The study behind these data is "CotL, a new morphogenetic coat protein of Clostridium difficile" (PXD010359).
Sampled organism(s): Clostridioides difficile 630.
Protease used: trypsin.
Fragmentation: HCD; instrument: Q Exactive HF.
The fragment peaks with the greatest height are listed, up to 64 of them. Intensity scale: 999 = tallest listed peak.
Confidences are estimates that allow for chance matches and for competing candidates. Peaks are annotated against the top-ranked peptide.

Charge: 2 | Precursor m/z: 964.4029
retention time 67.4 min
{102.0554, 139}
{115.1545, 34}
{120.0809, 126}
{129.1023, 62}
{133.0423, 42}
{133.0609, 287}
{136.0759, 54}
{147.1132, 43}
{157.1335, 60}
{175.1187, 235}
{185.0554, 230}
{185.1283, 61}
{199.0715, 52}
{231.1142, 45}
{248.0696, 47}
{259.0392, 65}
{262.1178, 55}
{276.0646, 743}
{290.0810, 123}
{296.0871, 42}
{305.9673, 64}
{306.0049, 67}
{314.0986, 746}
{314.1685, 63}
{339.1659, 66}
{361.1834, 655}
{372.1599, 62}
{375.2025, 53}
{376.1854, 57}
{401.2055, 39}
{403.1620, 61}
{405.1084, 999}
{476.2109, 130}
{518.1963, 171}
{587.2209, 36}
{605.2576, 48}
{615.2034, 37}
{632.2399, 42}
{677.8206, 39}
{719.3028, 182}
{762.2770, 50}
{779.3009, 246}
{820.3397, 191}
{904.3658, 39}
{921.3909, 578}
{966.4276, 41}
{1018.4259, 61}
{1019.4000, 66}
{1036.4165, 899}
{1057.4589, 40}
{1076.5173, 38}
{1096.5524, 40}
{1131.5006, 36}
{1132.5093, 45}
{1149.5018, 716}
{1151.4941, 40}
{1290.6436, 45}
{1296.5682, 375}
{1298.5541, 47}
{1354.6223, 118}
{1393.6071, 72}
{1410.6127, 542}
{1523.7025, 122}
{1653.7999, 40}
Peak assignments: y1 +R at 175.12 | y3 +GE at 361.18 | y4 +D at 476.21 | y5 +E at 605.26 | y6 +N at 719.30 | y7 +T at 820.34 | y8 +T at 921.39 | y9 +D at 1036.42 | y10 +L at 1149.50 | y11 +F at 1296.57 | y12 +N at 1410.61 | y13 +I at 1523.70 | b2 +DC(+57.02) at 276.06 | b3 +E at 405.11 | b4 +I at 518.20 | b5 +N at 632.24 | b6 +F at 779.30 | y8-NH3 at 904.37 | y9-NH3 at 1019.40 | y10-H2O at 1131.50 | b5-NH3 at 615.20 | b6-NH3 at 762.28 | a2 at 248.07 | internal NF at 262.12 | internal C(+57.02)E at 290.08 | internal INF at 375.20 | internal FLD at 376.19 | internal C(+57.02)EI at 403.16 | immonium E at 102.06 | immonium F at 120.08 | immonium C(cam) at 133.04 | y10-H2O+i at 1132.51
Leading candidate: DC(+57.02)EINFLDTTNEDGER
Reliability: 99%
Other candidates: none
Monoisotopic mass: 1926.7902 Da
Bond coverage: 13 of 15
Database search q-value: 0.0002
Protein's organism: Clostridioides difficile
Precursor neutral mass: 1926.791 Da